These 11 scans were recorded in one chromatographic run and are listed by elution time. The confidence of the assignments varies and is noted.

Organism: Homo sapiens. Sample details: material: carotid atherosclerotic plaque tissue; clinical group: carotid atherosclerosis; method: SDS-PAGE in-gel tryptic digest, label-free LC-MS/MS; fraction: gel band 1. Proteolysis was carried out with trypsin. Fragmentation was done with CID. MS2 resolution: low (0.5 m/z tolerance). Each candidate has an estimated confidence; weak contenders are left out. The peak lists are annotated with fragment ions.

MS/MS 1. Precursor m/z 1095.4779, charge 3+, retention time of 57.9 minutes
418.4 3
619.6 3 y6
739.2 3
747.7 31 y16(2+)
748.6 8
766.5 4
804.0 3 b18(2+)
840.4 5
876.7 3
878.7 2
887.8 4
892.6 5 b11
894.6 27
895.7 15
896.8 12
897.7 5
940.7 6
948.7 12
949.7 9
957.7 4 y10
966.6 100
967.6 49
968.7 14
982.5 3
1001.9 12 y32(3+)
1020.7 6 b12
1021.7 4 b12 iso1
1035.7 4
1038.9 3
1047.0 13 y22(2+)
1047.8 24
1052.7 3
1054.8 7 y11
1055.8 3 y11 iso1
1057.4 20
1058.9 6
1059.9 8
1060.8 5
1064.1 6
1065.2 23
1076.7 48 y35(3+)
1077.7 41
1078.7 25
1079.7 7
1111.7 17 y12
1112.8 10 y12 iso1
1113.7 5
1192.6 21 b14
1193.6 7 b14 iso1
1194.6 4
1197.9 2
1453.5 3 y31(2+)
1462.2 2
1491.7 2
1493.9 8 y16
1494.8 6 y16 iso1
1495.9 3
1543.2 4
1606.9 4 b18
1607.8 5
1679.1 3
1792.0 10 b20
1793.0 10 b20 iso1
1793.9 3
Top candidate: GPAGPP(ox)GGP(ox)GDKGDP(ox)GEDGQP(ox)GPDGPP(ox)GPAGTTGQR
Estimated probability: 0.35
Could also be: none close
Precursor neutral mass: 3283.412 Da

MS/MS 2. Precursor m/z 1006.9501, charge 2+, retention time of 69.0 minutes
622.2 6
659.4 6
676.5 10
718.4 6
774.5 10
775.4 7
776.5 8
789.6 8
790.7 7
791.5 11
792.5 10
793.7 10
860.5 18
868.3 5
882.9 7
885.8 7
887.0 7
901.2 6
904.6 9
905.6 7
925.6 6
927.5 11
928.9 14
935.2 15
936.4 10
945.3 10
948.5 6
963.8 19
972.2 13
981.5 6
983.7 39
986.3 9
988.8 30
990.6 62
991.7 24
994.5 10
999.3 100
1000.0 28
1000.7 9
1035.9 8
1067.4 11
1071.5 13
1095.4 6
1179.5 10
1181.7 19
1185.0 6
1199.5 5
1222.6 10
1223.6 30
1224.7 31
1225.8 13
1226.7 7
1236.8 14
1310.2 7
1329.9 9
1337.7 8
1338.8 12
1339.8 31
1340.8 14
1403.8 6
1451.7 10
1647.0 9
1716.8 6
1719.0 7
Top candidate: not identified
Precursor neutral mass: 2011.886 Da

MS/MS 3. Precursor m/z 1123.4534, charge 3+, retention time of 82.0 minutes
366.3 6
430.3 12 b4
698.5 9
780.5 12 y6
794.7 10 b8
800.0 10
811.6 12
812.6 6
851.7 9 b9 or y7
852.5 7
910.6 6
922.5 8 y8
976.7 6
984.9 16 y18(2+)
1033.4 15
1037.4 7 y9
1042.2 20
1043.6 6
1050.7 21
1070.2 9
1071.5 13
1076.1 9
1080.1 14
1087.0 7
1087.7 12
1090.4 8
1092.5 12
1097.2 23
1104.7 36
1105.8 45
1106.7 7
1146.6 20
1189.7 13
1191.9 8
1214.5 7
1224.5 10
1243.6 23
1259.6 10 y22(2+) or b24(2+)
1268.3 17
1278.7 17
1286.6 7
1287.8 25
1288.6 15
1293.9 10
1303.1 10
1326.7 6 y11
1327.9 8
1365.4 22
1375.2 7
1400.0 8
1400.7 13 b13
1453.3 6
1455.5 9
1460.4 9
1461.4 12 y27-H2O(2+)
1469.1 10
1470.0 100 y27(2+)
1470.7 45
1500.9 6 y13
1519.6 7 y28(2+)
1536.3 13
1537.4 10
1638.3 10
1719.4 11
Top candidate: DSQVPGPIGC(cam)NC(cam)DPQGSVSSQ(deam)C(cam)DAAGQC(cam)QC(cam)K
Estimated probability: 0.70
Could also be: DSQVPGPIGC(cam)NC(cam)DPQ(deam)GSVSSQC(cam)DAAGQC(cam)QC(cam)K (prob. 0.10)
The peaks do not settle the modification site.
Precursor neutral mass: 3367.338 Da

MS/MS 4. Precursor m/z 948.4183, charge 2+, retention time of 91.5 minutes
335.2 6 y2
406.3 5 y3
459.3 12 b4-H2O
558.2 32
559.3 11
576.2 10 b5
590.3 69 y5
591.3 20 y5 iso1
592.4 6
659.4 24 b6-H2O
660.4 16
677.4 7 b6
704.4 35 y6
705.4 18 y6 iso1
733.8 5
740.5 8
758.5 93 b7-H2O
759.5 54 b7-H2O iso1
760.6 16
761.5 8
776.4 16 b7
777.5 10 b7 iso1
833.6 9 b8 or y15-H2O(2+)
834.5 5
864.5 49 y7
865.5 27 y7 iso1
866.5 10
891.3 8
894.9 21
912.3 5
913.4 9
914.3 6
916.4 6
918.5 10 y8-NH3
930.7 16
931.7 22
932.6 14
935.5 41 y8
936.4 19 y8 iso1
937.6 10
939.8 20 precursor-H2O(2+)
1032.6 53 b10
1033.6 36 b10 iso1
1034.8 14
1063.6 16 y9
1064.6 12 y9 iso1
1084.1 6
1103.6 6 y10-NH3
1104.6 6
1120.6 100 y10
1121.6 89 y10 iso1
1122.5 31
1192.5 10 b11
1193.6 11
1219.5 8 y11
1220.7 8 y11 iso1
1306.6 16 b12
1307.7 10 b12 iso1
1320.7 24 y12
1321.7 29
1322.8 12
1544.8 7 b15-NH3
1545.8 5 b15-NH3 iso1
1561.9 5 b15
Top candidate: (fo)-SPYTVTVGQAC(cam)NPSAC(cam)R
Estimated probability: 0.85
Could also be: none close
Modified residues: formylation on the N-terminus, carbamidomethylation on C11 and carbamidomethylation on C16; Mass error: -4.3 ppm; Cleavages seen: 10 of 16; Species: Homo sapiens; Precursor neutral mass: 1894.822 Da

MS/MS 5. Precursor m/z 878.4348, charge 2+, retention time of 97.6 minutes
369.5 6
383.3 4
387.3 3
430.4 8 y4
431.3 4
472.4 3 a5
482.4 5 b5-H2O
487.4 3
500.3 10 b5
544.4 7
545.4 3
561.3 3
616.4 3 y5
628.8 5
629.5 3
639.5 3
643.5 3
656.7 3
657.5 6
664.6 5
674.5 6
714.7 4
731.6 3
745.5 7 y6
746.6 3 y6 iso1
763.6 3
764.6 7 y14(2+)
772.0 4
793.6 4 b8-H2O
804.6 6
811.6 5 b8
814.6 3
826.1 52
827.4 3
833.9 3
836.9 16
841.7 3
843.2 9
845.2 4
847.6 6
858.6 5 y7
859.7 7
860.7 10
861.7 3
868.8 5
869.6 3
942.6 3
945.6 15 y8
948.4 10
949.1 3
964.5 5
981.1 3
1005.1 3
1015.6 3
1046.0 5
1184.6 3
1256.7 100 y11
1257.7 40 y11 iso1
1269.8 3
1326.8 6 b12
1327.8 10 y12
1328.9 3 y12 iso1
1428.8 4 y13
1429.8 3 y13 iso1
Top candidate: IDVTAPDVSIEE(cam)PEGK
Estimated probability: 0.45
Could also be: IDVTAPDVSIEEPE(cam)GK (prob. 0.15); IDVTAPDVSIE(cam)EPEGK (prob. 0.10)
The peaks do not settle the modification site.
Precursor neutral mass: 1754.855 Da

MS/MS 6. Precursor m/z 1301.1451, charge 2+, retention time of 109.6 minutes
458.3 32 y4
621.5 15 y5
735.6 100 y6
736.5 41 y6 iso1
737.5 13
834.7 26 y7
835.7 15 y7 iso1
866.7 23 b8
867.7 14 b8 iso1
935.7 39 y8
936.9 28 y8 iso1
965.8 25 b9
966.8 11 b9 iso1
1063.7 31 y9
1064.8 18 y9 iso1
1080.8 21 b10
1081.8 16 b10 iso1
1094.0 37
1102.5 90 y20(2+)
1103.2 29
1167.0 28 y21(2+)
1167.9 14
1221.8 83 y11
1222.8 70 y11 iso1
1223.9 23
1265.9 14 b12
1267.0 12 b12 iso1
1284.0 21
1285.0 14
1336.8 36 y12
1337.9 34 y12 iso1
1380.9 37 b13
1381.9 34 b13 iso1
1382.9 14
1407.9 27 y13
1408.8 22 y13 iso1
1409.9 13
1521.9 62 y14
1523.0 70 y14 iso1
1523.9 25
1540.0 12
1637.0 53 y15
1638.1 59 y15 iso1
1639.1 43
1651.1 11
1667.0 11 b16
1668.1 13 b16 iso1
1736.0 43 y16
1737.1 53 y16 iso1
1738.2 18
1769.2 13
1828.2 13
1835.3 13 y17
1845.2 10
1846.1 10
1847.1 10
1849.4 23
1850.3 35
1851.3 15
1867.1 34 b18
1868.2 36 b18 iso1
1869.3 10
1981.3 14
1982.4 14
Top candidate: GLVEPVD(cam)VVDNADGTQTVNYVPSR
Estimated probability: 0.55
Could also be: GLVE(cam)PVDVVDNADGTQTVNYVPSR (prob. 0.15)
The peaks do not settle the modification site.
Precursor neutral mass: 2600.276 Da

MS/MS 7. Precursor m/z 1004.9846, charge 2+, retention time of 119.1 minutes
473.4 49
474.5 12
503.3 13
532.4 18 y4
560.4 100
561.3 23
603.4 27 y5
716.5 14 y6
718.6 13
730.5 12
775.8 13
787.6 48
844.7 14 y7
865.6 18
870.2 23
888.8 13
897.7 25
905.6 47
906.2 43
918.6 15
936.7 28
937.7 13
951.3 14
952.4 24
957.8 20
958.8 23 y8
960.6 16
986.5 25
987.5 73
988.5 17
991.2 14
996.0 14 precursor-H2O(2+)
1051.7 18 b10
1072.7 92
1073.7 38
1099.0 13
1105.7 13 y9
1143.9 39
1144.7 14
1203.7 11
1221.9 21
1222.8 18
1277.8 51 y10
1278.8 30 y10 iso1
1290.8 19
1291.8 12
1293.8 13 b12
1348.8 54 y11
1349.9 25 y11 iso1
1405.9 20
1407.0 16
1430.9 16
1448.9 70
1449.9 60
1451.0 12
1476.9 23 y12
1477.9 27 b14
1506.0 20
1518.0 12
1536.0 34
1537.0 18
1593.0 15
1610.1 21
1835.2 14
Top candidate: SSLSSAQAD(cam)FNQLAELDR
Estimated probability: 0.70
Could also be: none close
Precursor neutral mass: 2007.955 Da

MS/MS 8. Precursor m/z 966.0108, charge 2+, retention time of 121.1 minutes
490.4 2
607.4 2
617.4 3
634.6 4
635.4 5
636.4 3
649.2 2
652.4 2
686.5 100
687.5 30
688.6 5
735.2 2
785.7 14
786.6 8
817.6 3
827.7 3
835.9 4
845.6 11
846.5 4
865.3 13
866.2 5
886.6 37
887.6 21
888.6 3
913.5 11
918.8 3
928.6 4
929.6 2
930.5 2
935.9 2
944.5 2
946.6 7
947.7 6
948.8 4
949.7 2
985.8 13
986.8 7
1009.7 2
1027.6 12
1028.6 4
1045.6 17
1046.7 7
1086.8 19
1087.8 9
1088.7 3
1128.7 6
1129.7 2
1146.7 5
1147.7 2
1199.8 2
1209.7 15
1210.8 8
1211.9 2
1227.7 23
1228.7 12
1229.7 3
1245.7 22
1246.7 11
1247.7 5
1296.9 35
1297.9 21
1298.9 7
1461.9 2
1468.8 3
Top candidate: no reliable match
Precursor neutral mass: 1930.007 Da

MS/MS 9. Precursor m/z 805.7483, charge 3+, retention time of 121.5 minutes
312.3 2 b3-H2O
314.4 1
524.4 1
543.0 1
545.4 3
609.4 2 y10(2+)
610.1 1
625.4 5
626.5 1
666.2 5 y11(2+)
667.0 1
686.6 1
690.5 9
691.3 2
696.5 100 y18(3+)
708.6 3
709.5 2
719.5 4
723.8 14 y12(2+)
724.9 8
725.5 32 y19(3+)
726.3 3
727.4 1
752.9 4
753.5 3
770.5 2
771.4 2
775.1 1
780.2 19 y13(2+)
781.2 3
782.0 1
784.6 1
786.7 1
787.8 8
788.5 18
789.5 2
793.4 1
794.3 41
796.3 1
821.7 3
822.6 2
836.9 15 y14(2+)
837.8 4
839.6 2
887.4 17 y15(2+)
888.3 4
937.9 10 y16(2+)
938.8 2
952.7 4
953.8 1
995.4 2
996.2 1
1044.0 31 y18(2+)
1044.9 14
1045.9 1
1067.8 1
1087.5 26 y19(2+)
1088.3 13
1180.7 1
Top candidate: EISPDTTLLDLQNN(deam)DISELRK
Estimated probability: 0.35
Could also be: EISPDTTLLDLQN(deam)NDISELRK (prob. 0.30); EISPDTTLLDLQ(deam)NNDISELRK (prob. 0.20)
The peaks do not settle the modification site.
Species: Homo sapiens; Precursor neutral mass: 2414.223 Da

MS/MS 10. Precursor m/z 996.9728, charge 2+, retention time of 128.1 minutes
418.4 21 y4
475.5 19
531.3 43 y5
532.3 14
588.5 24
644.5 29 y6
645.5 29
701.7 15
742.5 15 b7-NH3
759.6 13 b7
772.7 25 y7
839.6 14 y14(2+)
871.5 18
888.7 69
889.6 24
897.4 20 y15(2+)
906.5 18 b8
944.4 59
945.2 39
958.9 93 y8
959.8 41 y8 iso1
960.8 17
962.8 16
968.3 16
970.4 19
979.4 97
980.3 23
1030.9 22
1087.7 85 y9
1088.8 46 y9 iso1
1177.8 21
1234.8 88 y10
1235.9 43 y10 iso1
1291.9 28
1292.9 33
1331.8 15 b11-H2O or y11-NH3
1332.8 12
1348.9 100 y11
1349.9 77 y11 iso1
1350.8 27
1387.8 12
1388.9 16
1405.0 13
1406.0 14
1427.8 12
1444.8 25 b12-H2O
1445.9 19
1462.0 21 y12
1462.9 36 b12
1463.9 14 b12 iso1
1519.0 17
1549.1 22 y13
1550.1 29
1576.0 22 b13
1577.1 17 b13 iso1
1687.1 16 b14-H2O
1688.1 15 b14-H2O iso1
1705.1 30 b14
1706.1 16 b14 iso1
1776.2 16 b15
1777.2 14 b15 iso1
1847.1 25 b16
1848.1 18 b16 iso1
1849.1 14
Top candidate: EADESLNFEE(cam)QILEAAK
Estimated probability: 0.70
Could also be: EADESLNFE(cam)EQILEAAK (prob. 0.05)
The peaks do not settle the modification site.
Precursor neutral mass: 1991.931 Da

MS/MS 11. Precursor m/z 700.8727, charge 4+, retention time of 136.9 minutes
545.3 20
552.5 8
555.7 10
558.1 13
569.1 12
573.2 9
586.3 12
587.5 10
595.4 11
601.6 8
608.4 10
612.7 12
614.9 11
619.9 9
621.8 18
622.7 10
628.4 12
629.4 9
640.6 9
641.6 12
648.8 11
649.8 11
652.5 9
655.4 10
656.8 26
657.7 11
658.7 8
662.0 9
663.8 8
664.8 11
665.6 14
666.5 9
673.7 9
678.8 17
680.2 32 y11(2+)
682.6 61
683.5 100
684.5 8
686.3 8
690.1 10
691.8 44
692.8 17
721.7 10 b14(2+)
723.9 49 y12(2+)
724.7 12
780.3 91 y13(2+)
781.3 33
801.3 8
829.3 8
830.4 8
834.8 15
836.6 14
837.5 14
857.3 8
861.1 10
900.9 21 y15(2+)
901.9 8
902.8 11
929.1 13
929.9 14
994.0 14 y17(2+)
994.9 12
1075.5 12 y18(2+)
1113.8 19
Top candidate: GLKPGVVYEGQLISIQ(deam)QYGHQEVTR
Estimated probability: 0.20
Could also be: GLKPGVVYEGQLISIQQ(deam)YGHQEVTR (prob. 0.20); GLKPGVVYEGQLISIQQYGHQ(deam)EVTR (prob. 0.15)
The peaks do not settle the modification site.
Precursor neutral mass: 2799.462 Da